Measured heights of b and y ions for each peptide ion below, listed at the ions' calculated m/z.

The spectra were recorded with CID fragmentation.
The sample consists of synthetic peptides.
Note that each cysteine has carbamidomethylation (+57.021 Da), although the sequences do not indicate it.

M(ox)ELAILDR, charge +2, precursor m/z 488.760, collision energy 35
175.119 6 y1
258.661 15 y4(2+)
277.085 32 b2
290.146 15 y2
294.179 1 y5(2+)
350.721 1 y6(2+)
390.169 66 b3
403.230 61 y3
415.243 1 y7(2+)
461.206 42 b4
516.314 54 y4
574.291 20 b5
587.351 100 y5
687.375 8 b6
700.435 66 y6
802.401 4 b7
829.478 5 y7

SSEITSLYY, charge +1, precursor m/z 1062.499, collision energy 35
304.114 2 b3
345.145 2 y2
417.198 2 b4
458.229 1 y3
518.246 6 b5
545.261 2 y4
605.278 10 b6
646.308 9 y5
718.362 58 b7
759.392 3 y6
881.425 100 b8
888.435 1 y7
975.467 1 y8

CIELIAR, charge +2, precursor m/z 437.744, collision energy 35
175.119 3 y1
246.156 71 y2
274.122 29 b2
301.187 1 y5(2+)
357.729 1 y6(2+)
359.240 17 y3
403.165 14 b3
472.324 23 y4
516.249 9 b4
601.367 100 y5
629.333 5 b5
700.370 2 b6
714.451 2 y6

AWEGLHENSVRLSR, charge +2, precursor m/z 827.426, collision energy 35
258.124 3 b2
262.151 2 y2
375.235 6 y3
387.166 1 b3
412.190 2 b7(2+)
416.243 1 y7(2+)
444.188 3 b4
469.212 1 b8(2+)
531.336 3 y4
549.294 8 y9(2+)
557.272 3 b5
562.262 1 b10(2+)
605.836 2 y10(2+)
630.405 2 y5
634.347 100 y11(2+)
640.313 4 b11(2+)
694.331 10 b6
696.855 3 b12(2+)
698.868 12 y12(2+)
717.437 4 y6
740.371 6 b13(2+)
791.908 3 y13(2+)
823.373 1 b7
831.480 1 y7
937.416 4 b8
960.522 4 y8
1024.448 2 b9
1097.581 4 y9
1123.517 2 b10
1210.665 1 y10
1267.687 1 y11
1279.618 5 b11
1392.702 2 b12
1396.729 1 y12
1479.734 6 b13

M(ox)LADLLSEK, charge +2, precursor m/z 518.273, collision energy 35
147.113 1 y1
261.127 29 b2
276.155 2 y2
295.181 1 y5(2+)
332.164 15 b3
363.187 24 y3
388.213 1 y7(2+)
447.191 6 b4
476.271 17 y4
560.275 3 b5
589.356 10 y5
673.359 10 b6
704.383 40 y6
760.391 2 b7
775.420 100 y7
888.504 6 y8
889.434 4 b8